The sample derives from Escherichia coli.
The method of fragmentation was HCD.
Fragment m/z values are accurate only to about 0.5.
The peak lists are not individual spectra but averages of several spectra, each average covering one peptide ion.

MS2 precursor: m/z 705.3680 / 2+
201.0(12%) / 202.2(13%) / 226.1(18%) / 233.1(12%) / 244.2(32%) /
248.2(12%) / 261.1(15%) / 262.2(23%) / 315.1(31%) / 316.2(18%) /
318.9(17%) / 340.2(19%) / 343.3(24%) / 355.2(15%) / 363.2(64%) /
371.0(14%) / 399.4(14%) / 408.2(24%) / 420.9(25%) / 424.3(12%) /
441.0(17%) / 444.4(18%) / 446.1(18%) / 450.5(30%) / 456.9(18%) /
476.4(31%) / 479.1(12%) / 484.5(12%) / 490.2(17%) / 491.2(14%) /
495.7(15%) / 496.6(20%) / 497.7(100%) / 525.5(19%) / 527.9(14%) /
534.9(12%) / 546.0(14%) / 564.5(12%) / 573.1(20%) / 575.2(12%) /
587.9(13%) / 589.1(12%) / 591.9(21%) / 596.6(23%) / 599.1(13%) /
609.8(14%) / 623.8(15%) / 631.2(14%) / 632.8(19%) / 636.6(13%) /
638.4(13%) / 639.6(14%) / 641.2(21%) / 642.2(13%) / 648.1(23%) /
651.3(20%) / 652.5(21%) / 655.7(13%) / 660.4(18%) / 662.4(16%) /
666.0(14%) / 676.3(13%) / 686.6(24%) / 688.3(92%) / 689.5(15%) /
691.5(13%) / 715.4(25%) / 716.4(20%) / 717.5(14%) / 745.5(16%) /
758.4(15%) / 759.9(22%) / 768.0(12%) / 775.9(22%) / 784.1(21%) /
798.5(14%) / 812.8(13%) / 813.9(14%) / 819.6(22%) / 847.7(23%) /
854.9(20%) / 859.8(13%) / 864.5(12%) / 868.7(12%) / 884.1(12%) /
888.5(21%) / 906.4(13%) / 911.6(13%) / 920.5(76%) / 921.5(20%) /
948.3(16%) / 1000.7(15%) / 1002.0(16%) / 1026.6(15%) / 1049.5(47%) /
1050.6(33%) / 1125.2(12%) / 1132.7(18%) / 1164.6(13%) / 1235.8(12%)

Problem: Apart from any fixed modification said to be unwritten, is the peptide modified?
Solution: Yes, list a heavy SILAC label on L10.

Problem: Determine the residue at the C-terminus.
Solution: K, lysine.

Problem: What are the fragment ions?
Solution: 476.4 [y4] | 688.3 [y6] | 819.6 [y7] | 920.5 [y8] | 1049.5 [y9] | 1235.8 [y11] | 262.2 [b3] | 490.2 [b5] | 244.2 [b3-H2O] | 343.3 [b4-H2O] | 689.5 [y6 isotope] | 921.5 [y8 isotope] | 1050.6 [y9 isotope]

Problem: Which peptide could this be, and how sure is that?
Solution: SSSVETMPDL(+6)PLK
Probability correct: 0.99

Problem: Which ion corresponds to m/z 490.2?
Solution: mz=490.2; ion=b5; description=the first 5 residues (SSSVE), charge 1+

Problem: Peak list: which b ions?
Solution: b3 and b5.

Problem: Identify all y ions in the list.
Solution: y4, y6, y7, y8, y9 and y11.